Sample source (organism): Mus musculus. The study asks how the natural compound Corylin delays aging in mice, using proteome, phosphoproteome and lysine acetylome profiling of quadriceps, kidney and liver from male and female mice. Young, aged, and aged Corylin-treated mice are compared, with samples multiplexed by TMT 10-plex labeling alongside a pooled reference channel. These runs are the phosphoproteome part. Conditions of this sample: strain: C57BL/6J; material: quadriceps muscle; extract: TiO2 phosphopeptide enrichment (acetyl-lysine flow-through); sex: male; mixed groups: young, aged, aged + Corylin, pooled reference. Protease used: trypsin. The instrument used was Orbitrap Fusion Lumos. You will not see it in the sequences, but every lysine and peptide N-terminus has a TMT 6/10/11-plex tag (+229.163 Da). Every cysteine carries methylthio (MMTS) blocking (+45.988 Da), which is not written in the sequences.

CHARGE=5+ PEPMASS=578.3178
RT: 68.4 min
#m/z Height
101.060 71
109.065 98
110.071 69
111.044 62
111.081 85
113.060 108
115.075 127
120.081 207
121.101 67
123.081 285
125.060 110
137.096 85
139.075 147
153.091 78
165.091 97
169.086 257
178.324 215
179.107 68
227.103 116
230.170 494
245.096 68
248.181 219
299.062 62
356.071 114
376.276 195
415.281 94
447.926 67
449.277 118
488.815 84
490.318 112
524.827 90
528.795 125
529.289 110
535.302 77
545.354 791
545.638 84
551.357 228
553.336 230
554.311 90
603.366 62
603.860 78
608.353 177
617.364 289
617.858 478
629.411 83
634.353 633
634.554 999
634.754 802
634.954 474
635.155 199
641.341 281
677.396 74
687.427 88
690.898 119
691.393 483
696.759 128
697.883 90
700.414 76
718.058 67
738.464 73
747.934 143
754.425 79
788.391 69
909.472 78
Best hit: KIEFEQFLPM[+15.9949]M[+15.9949]QAISNNK
Assignment confidence: 90%
Calculated mass: 2886.5592 Da; Error: -2.3 ppm; Matched intensity: 19%; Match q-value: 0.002; Protein: Myosin light chain 1/3, skeletal muscle isoform (Myl1, P05977); Species: Mus musculus; Neutral mass: 2886.553 Da; Residues the ladder does not order: K1-E3, L8-I14, S15-N16
Annotation:
230.170 whole tag
691.393 y4
617.364 b6++
553.336 b5++
120.081 imm F
376.276 y1
690.898 b7++
490.318 y2
415.281 b3++
488.815 b4++